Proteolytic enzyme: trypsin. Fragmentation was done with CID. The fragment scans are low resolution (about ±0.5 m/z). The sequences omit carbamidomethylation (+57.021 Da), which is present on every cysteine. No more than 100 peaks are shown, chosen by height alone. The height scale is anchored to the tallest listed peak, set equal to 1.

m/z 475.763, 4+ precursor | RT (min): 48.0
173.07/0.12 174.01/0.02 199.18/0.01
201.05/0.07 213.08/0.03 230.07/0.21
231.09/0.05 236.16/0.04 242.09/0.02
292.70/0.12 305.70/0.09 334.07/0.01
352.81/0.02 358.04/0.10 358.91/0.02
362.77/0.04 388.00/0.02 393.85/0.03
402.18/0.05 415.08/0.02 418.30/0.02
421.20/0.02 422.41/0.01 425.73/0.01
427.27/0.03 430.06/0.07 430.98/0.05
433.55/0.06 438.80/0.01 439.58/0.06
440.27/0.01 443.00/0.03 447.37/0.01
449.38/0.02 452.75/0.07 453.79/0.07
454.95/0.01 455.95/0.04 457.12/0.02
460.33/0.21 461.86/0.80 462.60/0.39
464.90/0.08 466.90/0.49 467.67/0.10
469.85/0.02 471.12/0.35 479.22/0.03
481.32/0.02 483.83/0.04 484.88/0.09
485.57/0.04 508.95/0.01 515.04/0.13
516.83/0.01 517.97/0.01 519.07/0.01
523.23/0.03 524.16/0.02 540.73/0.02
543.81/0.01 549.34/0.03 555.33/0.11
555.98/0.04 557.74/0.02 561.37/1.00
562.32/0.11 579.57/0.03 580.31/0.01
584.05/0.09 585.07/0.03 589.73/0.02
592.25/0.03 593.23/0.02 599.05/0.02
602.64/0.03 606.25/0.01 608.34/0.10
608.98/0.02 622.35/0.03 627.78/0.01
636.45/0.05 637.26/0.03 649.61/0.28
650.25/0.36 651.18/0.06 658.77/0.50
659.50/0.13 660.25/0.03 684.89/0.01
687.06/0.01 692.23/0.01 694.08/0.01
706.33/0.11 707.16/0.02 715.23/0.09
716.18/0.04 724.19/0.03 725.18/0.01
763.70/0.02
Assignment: SLNDHHVLLEGTLLKPN (confidence 0.99)
Elemental formula: C84H138N24O26; Theoretical neutral mass: 1899.0214 Da; Matched intensity: 29%; Backbone bonds with an ion: 7 of 16; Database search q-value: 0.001; Cleavage: one end was not made by the enzyme; Stretches of unproven order: S1-L2, N3-D4, H5-G11, P16-N17
Fragment ions:
m/z 230.07: y2
m/z 358.04: y3
m/z 471.12: y4
m/z 584.05: y5
m/z 292.70: y5(2+)
m/z 201.05: b2
m/z 430.06: b4
m/z 608.34: b11(2+)
m/z 658.77: b12(2+)
m/z 715.23: b13(2+)
m/z 649.61: b12-H2O(2+)
m/z 706.33: b13-H2O(2+)
m/z 173.07: a2
m/z 515.04: b9(2+) or b14(3+)
m/z 358.91: y3 13C
m/z 585.07: y5 13C